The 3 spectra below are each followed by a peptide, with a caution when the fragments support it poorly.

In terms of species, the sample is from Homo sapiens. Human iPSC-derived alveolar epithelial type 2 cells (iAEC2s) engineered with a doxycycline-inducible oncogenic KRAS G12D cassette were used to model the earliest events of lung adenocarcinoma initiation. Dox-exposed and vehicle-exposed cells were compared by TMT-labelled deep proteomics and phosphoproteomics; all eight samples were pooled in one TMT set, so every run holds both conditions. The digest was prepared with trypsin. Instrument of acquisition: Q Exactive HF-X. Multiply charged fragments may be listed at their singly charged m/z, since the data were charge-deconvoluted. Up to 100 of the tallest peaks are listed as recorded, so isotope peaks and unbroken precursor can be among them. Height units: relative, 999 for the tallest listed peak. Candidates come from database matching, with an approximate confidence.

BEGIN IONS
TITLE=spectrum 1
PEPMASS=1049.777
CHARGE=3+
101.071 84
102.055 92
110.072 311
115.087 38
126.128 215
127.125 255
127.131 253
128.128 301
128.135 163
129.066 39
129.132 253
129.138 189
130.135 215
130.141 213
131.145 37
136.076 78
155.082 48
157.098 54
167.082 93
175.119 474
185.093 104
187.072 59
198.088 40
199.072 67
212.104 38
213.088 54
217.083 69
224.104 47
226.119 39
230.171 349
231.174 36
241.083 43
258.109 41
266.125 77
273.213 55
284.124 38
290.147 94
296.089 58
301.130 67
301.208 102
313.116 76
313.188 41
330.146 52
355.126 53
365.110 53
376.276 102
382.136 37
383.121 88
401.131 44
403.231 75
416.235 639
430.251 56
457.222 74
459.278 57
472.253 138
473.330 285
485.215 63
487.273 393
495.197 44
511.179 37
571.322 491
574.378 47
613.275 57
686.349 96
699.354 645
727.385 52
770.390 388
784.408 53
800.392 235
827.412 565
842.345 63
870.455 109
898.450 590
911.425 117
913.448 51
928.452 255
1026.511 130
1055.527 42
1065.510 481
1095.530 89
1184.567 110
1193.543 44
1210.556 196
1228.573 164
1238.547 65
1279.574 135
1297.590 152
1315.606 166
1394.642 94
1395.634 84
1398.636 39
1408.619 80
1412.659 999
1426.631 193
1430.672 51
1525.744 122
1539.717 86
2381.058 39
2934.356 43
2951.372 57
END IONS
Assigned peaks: immonium Q (101.07), immonium E (102.06), immonium H (110.07), reporter (126.13), reporter (127.13), reporter (127.13), reporter (128.13), reporter (128.14), internal-AG (129.07), reporter (129.13), reporter (129.14), reporter (130.14), reporter (130.14), reporter (131.15), immonium Y (136.08), internal-PS-CO (157.10), internal-PS-H2O (167.08), y1 (175.12), internal-PS (185.09), internal-DA (187.07), internal-SE-H2O (199.07), internal-PD (213.09), internal-SE (217.08), whole tag (230.17), whole tag iso1 (231.17), internal-HQ (266.13), a1 (273.21), internal-DAP (284.12), y2 (290.15), internal-YH (301.13), b1 (301.21), y3 (403.23), b2 (416.24), a3 (459.28), y4-H3PO4 (472.25), internal-PSYH (485.22), b3 (487.27), internal-HQND (495.20), y5-H3PO4 (571.32), internal-PSYHQ (613.28), y6-H3PO4 (686.35), b5 (699.35), b6 (770.39), y7-H3PO4 (800.39), b7 (827.41), a8 (870.46), b8 (898.45), y8-H3PO4 (928.45), b9 (1026.51), y9-H3PO4 (1065.51), b10-H3PO4 (1095.53), b11-H3PO4 (1210.56), y10-H3PO4 (1228.57), b12-H3PO4 (1297.59), y11-H3PO4 (1315.61), y12-H3PO4 (1412.66), b13-H3PO4 (1426.63), y13-H3PO4 (1525.74), b14-H3PO4 (1539.72), b21-H3PO4 (2381.06)
Candidate peptides:
* [+229.1629]-ADAPDAGAQS[+79.9663]DSELPSYHQNDVS[+79.9663]LDR, 0.80
* [+229.1629]-ADAPDAGAQSDS[+79.9663]ELPSYHQNDVS[+79.9663]LDR, 0.15
Observed mass: 3146.309 Da

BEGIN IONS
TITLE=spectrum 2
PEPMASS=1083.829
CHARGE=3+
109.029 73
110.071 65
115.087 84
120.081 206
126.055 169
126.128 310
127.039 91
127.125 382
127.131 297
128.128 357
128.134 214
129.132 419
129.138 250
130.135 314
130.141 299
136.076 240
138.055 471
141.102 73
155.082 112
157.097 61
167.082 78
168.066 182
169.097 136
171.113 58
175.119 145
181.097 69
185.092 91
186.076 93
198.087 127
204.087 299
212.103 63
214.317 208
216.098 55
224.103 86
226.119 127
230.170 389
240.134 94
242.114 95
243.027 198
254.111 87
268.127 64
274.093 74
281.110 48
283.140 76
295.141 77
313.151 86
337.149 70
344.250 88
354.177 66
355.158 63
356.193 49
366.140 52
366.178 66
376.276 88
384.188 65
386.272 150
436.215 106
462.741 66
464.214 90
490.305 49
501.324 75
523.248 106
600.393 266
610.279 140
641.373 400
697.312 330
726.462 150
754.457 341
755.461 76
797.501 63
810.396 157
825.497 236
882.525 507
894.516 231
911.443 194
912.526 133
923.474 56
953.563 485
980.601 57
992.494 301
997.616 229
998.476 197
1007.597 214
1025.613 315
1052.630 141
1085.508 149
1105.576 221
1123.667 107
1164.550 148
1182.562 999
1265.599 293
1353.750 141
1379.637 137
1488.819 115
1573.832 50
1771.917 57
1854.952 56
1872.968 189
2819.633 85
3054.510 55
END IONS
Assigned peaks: reporter (126.13), reporter (127.13), reporter (127.13), reporter (128.13), reporter (128.13), reporter (129.13), reporter (129.14), reporter (130.14), reporter (130.14), immonium Y (136.08), internal-PS-CO (157.10), internal-PS-H2O (167.08), y1 (175.12), internal-PS (185.09), internal-TN-H2O (198.09), internal-TN (216.10), whole tag (230.17), b1 (386.27), y4 (436.22), y5 (523.25), y6 (610.28), b3-H3PO4 (641.37), y7 (697.31), b4-H3PO4 (754.46), b4-H3PO4 iso1 (755.46), y8 (810.40), b5-H3PO4 (825.50), y9 (911.44), b6-H3PO4 (912.53), b5 (923.47), b6-H2O (992.49), y10 (998.48), b7-H3PO4 (1025.61), y11 (1085.51), b7-H2O (1105.58), y12-H2O (1164.55), y12 (1182.56), y13-H3PO4 (1265.60), b11-H3PO4 (1353.75), y14-H3PO4 (1379.64), b13-H3PO4 (1573.83)
Candidate peptides:
* [+229.1629]-RWS[+79.9663]LASLPSSGYGTNT[+79.9663]PSSTLSSSSSSR, 0.99
Bond coverage: 12 of 27 | Observed mass: 3248.465 Da

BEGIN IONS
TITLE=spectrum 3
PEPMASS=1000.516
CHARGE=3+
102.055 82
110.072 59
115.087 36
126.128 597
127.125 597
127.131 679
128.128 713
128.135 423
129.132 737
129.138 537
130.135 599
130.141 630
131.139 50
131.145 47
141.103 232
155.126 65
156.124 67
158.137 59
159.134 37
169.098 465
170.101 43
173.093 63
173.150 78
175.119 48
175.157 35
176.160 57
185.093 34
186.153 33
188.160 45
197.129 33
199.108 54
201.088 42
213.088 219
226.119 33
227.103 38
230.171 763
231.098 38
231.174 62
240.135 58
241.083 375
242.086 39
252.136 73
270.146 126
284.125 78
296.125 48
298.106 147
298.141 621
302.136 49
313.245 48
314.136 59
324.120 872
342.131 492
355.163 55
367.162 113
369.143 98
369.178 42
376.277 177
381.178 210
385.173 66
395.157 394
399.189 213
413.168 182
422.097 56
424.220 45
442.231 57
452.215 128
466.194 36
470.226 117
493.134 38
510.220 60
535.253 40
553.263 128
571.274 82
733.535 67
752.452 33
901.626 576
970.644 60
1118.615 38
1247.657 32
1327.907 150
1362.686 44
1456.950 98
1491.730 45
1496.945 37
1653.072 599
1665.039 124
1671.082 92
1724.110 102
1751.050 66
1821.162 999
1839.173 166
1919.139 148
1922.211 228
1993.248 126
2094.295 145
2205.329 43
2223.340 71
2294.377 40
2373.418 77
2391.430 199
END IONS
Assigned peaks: immonium E (102.06), reporter (126.13), reporter (127.13), reporter (127.13), reporter (128.13), reporter (128.14), reporter (129.13), reporter (129.14), reporter (130.14), reporter (130.14), reporter (131.14), reporter (131.15), whole tag (230.17), whole tag iso1 (231.17), internal-APA (240.14), b2-H3PO4 (241.08), b2-H3PO4 iso1 (242.09), internal-TAP-H2O (252.14), internal-TAP (270.15), internal-ETA-H2O (284.13), internal-PAE (298.14), internal-ETA (302.14), b3-H3PO4 (342.13), internal-APAE (369.18), y1 (376.28), internal-ETAP (399.19), b4-H3PO4 (413.17), b3-H2O (422.10), internal-PAETA (470.23), b4-H2O (493.13), b5-H3PO4 (510.22), internal-PAETAT (571.27), y2 (733.54), y4 (901.63), y5-H3PO4 (970.64), y6-H3PO4 (1327.91), y7-H3PO4 (1456.95), y9-H3PO4 (1653.07), y10-H3PO4 (1724.11), y9 (1751.05), y11-H3PO4 (1821.16), y11 (1919.14), y12-H3PO4 (1922.21), y13-H3PO4 (1993.25), y14-H3PO4 (2094.30), y15-H3PO4 (2223.34), y16-H3PO4 (2294.38), y17-H3PO4 (2391.43)
Candidate peptides:
* [+42.0106]-S[+79.9663]ETAPAETATPAPVEK[+229.1629]S[+79.9663]PAK[+229.1629]K[+229.1629], 0.95
Bond coverage: 5 of 20 | Observed mass: 2998.526 Da